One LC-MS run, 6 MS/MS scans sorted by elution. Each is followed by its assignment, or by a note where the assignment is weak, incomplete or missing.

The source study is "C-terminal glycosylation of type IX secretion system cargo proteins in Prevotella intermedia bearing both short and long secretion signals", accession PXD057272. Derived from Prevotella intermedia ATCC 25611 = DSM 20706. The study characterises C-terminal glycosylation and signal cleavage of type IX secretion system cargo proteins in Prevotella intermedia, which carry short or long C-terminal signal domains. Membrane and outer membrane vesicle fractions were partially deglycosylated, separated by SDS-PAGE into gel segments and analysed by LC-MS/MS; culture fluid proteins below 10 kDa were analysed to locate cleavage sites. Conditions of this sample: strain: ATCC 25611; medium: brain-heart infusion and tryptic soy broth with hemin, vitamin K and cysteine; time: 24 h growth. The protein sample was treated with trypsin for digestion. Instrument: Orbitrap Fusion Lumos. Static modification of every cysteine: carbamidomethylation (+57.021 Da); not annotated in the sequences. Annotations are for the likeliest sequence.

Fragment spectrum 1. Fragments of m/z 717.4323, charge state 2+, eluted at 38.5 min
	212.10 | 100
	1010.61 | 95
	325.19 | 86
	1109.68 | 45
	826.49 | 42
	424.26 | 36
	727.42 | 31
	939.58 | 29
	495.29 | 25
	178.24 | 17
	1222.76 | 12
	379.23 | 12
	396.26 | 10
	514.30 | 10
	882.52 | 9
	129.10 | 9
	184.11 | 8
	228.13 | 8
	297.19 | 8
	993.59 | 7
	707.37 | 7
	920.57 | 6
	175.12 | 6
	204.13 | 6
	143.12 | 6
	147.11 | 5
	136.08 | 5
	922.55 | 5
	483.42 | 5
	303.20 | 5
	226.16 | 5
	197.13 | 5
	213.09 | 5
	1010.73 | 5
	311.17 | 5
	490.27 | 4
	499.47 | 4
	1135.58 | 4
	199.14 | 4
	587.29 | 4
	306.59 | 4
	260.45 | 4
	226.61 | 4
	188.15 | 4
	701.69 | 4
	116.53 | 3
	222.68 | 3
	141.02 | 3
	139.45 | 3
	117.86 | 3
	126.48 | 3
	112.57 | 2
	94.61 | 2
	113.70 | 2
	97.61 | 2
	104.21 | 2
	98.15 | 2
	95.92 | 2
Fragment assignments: 212.10 (b2) | 1010.61 (y10) | 325.19 (b3) | 1109.68 (y11) | 826.49 (y8) | 424.26 (b4) | 727.42 (y7) | 939.58 (y9) | 495.29 (b5) | 1222.76 (y12) | 396.26 (a4) | 514.30 (y5) | 129.10 (y1-H2O) | 184.11 (a2) | 228.13 (NL internal) | 297.19 (a3) | 993.59 (y10-NH3) | 920.57 (b9) | 204.13 (y2) | 147.11 (y1) | 922.55 (y9-NH3) | 303.20 (y3) | 311.17 (PNV internal)
Suggested sequence: (+26)-ANLVAIVGRPNVGK
Posterior probability: 0.90
Protein match: GTPase Der (der, A0A0S3ULG1)

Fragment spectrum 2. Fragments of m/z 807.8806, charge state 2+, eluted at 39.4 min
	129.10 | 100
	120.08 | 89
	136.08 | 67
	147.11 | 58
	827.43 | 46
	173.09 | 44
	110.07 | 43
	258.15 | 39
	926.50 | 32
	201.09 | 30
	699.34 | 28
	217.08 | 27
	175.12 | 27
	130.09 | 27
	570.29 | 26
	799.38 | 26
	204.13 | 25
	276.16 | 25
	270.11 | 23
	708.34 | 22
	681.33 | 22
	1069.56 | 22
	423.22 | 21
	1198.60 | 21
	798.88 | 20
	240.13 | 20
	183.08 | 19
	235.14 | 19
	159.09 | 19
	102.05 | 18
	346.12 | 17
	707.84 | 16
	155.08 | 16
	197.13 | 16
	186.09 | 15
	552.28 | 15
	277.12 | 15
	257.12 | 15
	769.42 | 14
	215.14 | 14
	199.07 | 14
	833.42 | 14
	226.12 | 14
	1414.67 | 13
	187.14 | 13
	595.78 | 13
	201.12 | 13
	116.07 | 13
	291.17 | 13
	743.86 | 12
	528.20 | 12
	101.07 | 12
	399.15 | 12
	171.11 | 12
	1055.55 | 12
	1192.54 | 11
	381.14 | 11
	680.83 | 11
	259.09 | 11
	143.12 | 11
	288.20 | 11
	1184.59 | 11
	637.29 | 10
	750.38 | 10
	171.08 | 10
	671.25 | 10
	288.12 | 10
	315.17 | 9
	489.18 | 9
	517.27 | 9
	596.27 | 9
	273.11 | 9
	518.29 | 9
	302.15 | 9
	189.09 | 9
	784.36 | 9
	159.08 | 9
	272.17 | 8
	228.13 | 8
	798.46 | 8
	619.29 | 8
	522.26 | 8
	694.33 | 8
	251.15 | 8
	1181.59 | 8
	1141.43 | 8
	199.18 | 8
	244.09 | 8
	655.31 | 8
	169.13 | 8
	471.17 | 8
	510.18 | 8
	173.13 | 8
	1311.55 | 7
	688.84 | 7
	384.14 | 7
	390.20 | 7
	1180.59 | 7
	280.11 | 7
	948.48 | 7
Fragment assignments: 129.10 (y1-H2O) | 120.08 (immonium F) | 147.11 (y1) | 827.43 (y6) | 173.09 (a2) | 258.15 (y2-H2O) | 926.50 (y7) | 201.09 (b2) | 699.34 (y5) | 217.08 (SE internal) | 130.09 (y1-NH3) | 570.29 (y4) | 799.38 (precursor-H2O 2+ 13C) | 276.16 (y2) | 270.11 (b3-H2O) | 708.34 (y11 2+ 13C) | 681.33 (y5-H2O) | 1069.56 (y8) | 423.22 (y3) | 1198.60 (y9) | 798.88 (precursor-H2O 2+) | 183.08 (b2-H2O) | 102.05 (a1) | 346.12 (SEE internal) | 707.84 (y11 2+) | 552.28 (y4-H2O) | 277.12 (EF internal) | 199.07 (SE-H2O internal) | 1414.67 (y11) | 528.20 (b5-H2O) | 399.15 (b4-H2O) | 1192.54 (b10) | 259.09 (EE internal) | 671.25 (b6-H2O) | 288.12 (b3) | 489.18 (SEEE(me) internal) | 273.11 (EE(me) internal) | 189.09 (SE-CO internal) | 159.08 (AS internal) | 1181.59 (y9-H2O 13C) | 1180.59 (y9-H2O)
Suggested sequence: EASEEE(me)VKEFFEK
Posterior probability: 0.90

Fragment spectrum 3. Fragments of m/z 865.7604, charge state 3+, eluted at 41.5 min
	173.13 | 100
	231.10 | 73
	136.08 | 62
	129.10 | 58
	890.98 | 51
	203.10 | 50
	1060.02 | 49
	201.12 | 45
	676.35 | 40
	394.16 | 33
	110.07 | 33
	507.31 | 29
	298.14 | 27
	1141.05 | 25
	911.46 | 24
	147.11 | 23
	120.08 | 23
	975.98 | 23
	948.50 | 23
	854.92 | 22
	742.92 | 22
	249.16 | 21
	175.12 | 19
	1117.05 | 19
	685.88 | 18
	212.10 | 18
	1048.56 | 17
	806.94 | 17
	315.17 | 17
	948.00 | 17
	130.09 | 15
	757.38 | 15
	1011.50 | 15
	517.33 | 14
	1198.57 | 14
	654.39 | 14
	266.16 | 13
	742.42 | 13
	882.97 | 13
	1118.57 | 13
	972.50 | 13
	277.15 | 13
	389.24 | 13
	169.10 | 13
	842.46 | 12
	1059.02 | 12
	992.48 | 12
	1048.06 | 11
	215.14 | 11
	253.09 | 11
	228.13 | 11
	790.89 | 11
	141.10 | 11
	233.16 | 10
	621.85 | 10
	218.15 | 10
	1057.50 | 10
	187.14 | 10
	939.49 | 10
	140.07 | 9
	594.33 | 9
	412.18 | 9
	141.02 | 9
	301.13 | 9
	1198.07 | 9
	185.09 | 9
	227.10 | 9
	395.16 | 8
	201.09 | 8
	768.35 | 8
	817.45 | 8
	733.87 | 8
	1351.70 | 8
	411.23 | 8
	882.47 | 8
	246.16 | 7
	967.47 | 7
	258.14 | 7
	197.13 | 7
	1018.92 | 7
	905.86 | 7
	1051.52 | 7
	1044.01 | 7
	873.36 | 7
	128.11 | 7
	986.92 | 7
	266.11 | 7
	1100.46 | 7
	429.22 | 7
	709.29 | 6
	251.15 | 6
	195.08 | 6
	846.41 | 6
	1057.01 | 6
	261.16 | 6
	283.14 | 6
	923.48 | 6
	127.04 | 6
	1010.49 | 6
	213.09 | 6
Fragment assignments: 231.10 (b2) | 136.08 (immonium Y) | 129.10 (y1-H2O) | 203.10 (a2) | 394.16 (b3) | 110.07 (immonium H) | 147.11 (y1) | 120.08 (immonium F) | 130.09 (y1-NH3) | 517.33 (y4) | 654.39 (y5) | 389.24 (y3) | 817.45 (y6) | 258.14 (y2-H2O) | 1044.01 (y17 2+) | 429.22 (YHK internal) | 213.09 (b2-H2O)
Suggested sequence: TEYIFIDHNDNIDSVYHKLEK as its M+2 isotope
Posterior probability: 0.90
Protein match: Endolytic murein transglycosylase (mltG, A0A2G8ICC4)

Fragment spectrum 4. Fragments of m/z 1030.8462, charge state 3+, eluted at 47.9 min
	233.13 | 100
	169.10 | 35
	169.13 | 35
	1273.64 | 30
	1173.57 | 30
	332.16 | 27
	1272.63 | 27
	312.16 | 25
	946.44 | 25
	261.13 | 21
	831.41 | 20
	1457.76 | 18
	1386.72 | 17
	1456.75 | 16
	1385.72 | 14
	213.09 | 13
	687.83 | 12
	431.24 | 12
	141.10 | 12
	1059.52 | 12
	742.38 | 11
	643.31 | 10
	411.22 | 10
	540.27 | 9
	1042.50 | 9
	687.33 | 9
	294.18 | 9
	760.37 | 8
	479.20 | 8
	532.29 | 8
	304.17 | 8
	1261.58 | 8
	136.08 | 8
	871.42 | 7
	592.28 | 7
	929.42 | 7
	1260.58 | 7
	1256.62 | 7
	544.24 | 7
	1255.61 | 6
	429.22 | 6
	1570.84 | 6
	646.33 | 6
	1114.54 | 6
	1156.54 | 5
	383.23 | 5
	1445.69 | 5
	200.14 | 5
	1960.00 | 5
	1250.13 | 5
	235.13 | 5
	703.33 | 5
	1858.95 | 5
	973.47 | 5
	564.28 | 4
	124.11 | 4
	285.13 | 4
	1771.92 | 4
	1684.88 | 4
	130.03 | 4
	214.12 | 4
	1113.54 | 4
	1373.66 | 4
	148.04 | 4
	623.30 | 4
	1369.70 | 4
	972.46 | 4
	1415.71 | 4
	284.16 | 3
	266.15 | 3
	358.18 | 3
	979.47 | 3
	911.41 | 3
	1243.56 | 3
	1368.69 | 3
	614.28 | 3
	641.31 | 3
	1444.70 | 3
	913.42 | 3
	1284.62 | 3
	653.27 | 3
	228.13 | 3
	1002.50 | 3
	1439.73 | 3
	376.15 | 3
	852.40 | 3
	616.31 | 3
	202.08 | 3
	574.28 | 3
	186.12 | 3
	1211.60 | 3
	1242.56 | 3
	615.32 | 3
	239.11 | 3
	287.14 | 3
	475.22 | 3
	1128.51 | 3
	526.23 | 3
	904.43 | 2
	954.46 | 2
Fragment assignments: 233.13 (a2) | 169.10 (PA internal) | 1273.64 (y11 13C) | 1173.57 (y10) | 332.16 (PAY internal) | 1272.63 (y11) | 312.16 (PDV internal) | 946.44 (y8) | 261.13 (b2) | 831.41 (y7) | 1457.76 (y13 13C) | 1386.72 (y12 13C) | 1456.75 (y13) | 1385.72 (y12) | 213.09 (PD internal) | 431.24 (y3) | 141.10 (PA-CO internal) | 1059.52 (y9) | 643.31 (PAYPDV internal) | 411.22 (PDVV internal) | 540.27 (PDVVE internal) | 1042.50 (y9-NH3) | 294.18 (y2) | 760.37 (y6) | 532.29 (y4) | 136.08 (immonium Y) | 592.28 (b5) | 929.42 (y8-NH3) | 1256.62 (y11-NH3 13C) | 544.24 (PAYPD internal) | 1255.61 (y11-NH3) | 429.22 (b4) | 646.33 (y5) | 1156.54 (y10-NH3) | 200.14 (NI-CO internal) | 564.28 (a5) | 285.13 (HF internal) | 1684.88 (y15) | 214.12 (VN internal) | 1369.70 (y12-NH3 13C) | 1415.71 (y26 2+) | 358.18 (b3) | 1368.69 (y12-NH3) | 641.31 (PDVVET internal) | 228.13 (NI internal) | 1002.50 (b9) | 1439.73 (y13-NH3) | 376.15 (YPD internal) | 186.12 (VN-CO internal) | 239.11 (TH internal) | 475.22 (YPDV internal)
Suggested sequence: M(ox)IPAYPDVVETSSN(deam)LAIVNIDANNTHFK
Posterior probability: 0.70
Runners-up: M(ox)IPAYPDVVETSSNLAIVNIDANNTHFK as its M+1 isotope, probability 0.10
Either deamidation, or the instrument picked a heavier isotope.

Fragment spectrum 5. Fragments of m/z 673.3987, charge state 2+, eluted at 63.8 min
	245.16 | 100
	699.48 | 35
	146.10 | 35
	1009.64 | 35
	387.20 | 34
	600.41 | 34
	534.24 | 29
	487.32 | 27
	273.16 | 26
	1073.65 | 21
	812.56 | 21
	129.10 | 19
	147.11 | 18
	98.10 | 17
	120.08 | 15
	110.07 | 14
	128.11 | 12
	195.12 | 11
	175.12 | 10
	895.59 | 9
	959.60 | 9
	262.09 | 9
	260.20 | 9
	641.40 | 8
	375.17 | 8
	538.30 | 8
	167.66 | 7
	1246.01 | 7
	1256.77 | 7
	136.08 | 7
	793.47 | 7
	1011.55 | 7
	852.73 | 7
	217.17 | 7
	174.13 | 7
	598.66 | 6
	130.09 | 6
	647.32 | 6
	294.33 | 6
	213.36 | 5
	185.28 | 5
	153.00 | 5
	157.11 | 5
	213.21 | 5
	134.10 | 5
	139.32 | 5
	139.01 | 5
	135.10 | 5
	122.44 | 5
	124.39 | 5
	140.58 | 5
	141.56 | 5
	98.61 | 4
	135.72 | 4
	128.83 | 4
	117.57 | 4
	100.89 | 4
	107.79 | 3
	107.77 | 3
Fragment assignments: 245.16 (a2) | 699.48 (y7) | 1009.64 (y10-CH4SO) | 387.20 (b3) | 600.41 (y6) | 534.24 (b4) | 487.32 (y5) | 273.16 (b2) | 1073.65 (y10) | 812.56 (y8) | 129.10 (y1-H2O) | 147.11 (y1) | 98.10 (a1) | 120.08 (immonium F) | 895.59 (y9-CH4SO) | 959.60 (y9) | 262.09 (NM(ox) internal) | 260.20 (y2) | 641.40 (precursor-CH4SO 2+) | 375.17 (NM(ox)I internal) | 130.09 (y1-NH3) | 647.32 (b5)
Suggested sequence: (+26)-VFNM(ox)IVLGGLLK
Posterior probability: 0.85

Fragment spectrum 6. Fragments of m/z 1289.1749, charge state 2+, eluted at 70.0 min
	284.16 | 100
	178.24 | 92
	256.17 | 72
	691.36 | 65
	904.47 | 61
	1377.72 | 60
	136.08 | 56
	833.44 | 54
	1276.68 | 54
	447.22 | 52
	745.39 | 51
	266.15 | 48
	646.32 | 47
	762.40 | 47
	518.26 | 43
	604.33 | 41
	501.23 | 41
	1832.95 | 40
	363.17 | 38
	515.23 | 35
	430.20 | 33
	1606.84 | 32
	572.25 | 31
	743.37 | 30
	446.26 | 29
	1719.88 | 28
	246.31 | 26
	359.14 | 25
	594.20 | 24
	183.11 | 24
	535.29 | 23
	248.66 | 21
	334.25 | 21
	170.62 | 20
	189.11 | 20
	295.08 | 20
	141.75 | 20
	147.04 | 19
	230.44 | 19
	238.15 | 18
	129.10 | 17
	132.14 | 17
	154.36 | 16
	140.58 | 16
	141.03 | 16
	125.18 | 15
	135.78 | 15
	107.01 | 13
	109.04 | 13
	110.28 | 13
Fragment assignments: 284.16 (b2) | 256.17 (a2) | 691.36 (y7) | 904.47 (y10) | 1377.72 (y15) | 136.08 (immonium Y) | 833.44 (y9) | 1276.68 (y14) | 447.22 (b3) | 745.39 (b6) | 266.15 (b2-H2O) | 646.32 (b5) | 762.40 (y8) | 518.26 (b4) | 604.33 (y6) | 501.23 (b4-NH3) | 1832.95 (y19) | 363.17 (YAQ internal) | 430.20 (b3-NH3) | 446.26 (y4) | 1719.88 (y18) | 129.10 (y1-H2O)
Suggested sequence: (ac)-QIYAQVINDLTGTTLAAASSAGLEK
Posterior probability: 0.85
Protein match: Large ribosomal subunit protein uL18 (rplR, A0A2D3NDF7)